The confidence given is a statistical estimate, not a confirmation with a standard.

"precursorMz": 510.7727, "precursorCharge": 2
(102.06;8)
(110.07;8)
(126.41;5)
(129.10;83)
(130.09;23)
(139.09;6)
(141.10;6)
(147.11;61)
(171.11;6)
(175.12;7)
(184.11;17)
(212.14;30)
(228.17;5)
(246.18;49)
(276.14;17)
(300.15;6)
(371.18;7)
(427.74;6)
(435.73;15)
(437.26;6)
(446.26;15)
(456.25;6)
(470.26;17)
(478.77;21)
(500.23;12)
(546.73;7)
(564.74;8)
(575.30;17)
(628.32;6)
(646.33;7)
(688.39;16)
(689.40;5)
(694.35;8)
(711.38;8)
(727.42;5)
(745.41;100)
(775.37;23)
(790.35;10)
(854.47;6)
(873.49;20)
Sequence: M(ox)KGLEAEVK (99%)
Formula: C43H77N11O15S | Explained intensity: 72% | Observed mass: 1019.531 Da
Ions assigned: 102.06 = imm E; 129.10 = y1-H2O; 130.09 = y1-NH3; 147.11 = y1; 171.11 = internal GL; 212.14 = b2-CH4SO; 228.17 = y2-H2O; 246.18 = y2; 276.14 = b2; 300.15 = internal GLE; 437.26 = y8++; 446.26 = y4; 478.77 = p-CH4SO++; 646.33 = b6; 688.39 = y6; 745.41 = y7; 775.37 = b7; 873.49 = y8

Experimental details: Derived from Homo sapiens. The enzyme used for digestion was trypsin. Fragmentation = HCD.